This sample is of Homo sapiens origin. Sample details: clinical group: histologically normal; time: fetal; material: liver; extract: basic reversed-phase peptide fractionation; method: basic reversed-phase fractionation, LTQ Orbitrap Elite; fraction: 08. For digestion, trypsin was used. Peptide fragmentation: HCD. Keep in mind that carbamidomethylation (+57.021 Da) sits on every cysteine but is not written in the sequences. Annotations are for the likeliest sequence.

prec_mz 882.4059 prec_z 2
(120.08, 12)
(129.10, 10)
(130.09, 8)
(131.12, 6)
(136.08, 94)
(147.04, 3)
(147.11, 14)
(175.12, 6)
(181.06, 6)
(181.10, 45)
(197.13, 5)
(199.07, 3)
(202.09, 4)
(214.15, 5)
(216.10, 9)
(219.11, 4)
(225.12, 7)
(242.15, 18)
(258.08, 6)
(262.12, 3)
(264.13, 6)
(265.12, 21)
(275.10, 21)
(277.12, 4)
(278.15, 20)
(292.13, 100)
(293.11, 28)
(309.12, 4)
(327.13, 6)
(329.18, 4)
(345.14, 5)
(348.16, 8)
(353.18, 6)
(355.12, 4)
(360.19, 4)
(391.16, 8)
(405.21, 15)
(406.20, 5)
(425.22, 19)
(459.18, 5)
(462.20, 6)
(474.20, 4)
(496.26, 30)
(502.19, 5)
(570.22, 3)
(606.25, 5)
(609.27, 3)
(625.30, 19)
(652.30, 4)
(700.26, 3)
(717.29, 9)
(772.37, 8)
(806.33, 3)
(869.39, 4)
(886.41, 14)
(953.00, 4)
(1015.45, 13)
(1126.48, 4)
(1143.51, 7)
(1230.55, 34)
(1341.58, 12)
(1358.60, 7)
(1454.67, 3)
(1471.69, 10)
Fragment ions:
ion	m/z
y1 +K	147.11
y2 +M	278.15
y3 +F	425.22
y4 +A	496.26
y5 +E	625.30
y6 +F	772.37
y7 +N	886.41
y8 +E	1015.45
y9 +Q	1143.51
y10 +S	1230.55
y11 +Q	1358.60
y12 +L	1471.69
b2 +YQ	292.13
b3 +L	405.21
y1-H2O	129.10
y1-NH3	130.09
y7-NH3	869.39
y9-NH3	1126.48
y11-NH3	1341.58
y12-NH3	1454.67
b2-NH3	275.10
a2	264.13
int(QL-CO)	214.15
int(QS)	216.10
int(AF)	219.11
int(QL)	242.15
int(NF)	262.12
int(FE)	277.12
int(SQE-H2O)	327.13
int(LQS)	329.18
int(SQE)	345.14
int(FEA)	348.16
int(ENF)	391.16
int(SQEN)	459.18
int(NFEA)	462.20
immonium F	120.08
immonium Y	136.08
Candidate peptides:
- YQLQSQENFEAFMK at M+1, probability 90%
Mods: none
Molecular formula: C79H115N19O25S
Protein: Fatty acid-binding protein, liver (FABP1, P07148)
Residues: 7-20
Precursor neutral mass: 1762.797 Da (M+1 peak)
Order not fixed by the main ion series: Y1-Q2